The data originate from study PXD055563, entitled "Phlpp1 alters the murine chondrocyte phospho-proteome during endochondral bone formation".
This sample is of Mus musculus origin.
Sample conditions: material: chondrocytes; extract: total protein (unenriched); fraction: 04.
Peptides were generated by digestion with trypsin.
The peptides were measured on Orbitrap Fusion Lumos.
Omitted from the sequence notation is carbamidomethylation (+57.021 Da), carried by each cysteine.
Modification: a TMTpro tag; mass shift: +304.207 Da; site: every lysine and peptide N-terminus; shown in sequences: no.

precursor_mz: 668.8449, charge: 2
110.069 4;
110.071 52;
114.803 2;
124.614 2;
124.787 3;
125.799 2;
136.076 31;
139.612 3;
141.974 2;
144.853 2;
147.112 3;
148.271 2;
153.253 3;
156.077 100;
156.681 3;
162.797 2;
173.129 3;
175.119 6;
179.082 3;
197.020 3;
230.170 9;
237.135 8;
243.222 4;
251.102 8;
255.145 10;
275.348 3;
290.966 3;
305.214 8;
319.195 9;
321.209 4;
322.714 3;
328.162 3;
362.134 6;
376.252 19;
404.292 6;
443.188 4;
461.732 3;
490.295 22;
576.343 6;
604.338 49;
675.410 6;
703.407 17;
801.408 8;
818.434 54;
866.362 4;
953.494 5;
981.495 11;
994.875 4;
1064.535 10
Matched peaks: 156.077 y1; 255.145 y2; 376.252 b1; 490.295 b2; 604.338 b3; 703.407 b4; 818.434 b5; 981.495 b6; 237.135 y2-H2O; 801.408 b5-NH3; 1064.535 b7-H2O; 576.343 a3; 675.410 a4; 328.162 int(NNV); 443.188 int(NNVD); 110.071 imm(H); 136.076 imm(Y); 305.214 intact tag
Suggested sequence: ANNVDYTVH (prob. 99%)
Modifications: only the fixed ones; Molecular formula: C52[13C]7H90N14[15N]2O19; Calculated mass: 1335.6744 Da; Intensity explained: 78%; Bonds covered: 8 of 8; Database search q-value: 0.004; Neutral mass: 1335.675 Da; Order not shown by the fragments: none